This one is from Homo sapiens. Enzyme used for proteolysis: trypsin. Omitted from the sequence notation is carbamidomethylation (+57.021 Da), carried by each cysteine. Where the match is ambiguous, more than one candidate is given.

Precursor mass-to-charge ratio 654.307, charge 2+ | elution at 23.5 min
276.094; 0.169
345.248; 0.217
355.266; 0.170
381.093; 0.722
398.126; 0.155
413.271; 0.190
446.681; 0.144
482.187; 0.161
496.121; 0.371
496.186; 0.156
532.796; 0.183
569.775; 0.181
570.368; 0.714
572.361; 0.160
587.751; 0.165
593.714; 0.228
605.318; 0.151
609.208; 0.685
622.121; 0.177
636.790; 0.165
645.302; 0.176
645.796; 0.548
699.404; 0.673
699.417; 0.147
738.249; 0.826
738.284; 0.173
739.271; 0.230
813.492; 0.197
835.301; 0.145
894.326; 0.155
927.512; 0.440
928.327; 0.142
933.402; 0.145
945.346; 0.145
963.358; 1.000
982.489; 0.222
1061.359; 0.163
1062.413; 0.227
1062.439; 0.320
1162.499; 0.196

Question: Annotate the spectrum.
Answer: 345.248 y3 | 570.368 y6 | 699.404 y7 | 927.512 y9 | 532.796 y10++ | 381.093 b2 | 496.121 b3 | 609.208 b4 | 738.249 b5 | 835.301 b6 | 963.358 b8 | 482.187 b8++ | 1062.439 b9 | 945.346 b8-H2O | 605.318 p-H3PO4++ | 645.302 p-H2O++ | 645.796 p-NH3++

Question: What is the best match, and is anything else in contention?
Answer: Y(ph)HDIEPGAVVK
Certainty: high, 99%

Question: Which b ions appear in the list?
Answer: b2, b3, b4, b5, b6, b8 and b9.

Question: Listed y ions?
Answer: y3, y6, y7, y9 and y10.

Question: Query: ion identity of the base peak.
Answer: The m/z 963.358 peak is b8, meaning the first 8 residues (YHDIEPGA), charge 1+.

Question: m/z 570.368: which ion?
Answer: Ion y6 is the peak at m/z 570.368: the last 6 residues (PGAVVK), charge 1+.